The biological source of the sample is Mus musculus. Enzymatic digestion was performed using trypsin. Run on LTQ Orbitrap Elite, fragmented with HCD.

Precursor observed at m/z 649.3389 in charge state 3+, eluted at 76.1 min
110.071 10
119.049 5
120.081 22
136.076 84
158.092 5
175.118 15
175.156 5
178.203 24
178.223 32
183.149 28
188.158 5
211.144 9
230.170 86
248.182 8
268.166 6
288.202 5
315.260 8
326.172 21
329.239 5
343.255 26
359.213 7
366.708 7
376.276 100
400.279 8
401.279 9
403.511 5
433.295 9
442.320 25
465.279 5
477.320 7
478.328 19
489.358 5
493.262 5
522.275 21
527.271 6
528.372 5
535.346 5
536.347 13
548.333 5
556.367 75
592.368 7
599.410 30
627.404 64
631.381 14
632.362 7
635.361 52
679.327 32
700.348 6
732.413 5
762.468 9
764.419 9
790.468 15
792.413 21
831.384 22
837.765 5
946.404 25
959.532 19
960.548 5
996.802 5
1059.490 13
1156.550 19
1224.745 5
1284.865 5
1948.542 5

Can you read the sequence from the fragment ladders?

For precursor m/z 649.3389 and charge 3+: neutral mass 1944.995 Da.

In the y series, reading runs from the C-terminus and begins at water plus a proton (19.018):
y1 175.118: +156.100 = R
y ion 700.348: +525.230 = residues not identified by this step
y ion 831.384: +131.036 = M
y ion 946.404: +115.020 = D
y ion 1059.490: +113.086 = L/I
y ion 1156.550: +97.060 = P
What is left from the last y ion to MH+: 789.45 = residues not identified by this step

For the b series, read from the N-terminus and start from a proton (1.007):
b1 343.255: +342.248 = L/I with the terminal +229.16
b2 442.320: +99.065 = V
b3 556.367: +114.047 = N
b4 627.404: +71.037 = A
b5 790.468: +163.064 = Y

That gives (tmt)-LVNAYPLDM<gap 525.230>R; these steps do not settle the rest. Read L as L or I.

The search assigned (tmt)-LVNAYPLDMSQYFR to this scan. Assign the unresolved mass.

525.230 = SQYF (calculated 525.222)
The whole peptide comes to 1944.997 Da, against 1944.995 measured.

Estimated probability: 99%
Peak assignments: 175.12 (y1 +R); 700.35 (y5); 831.38 (y6 +M); 946.40 (y7 +D); 1059.49 (y8 +L); 1156.55 (y9 +P); 343.26 (b1 +(tmt)-L); 442.32 (b2 +V); 556.37 (b3 +N); 627.40 (b4 +A); 790.47 (b5 +Y); 158.09 (y1-17); 315.26 (a1); 528.37 (a3); 599.41 (a4); 762.47 (a5); 326.17 (internal PLD); 120.08 (Imm-F); 136.08 (Imm-Y); 230.17 (cleaved tag)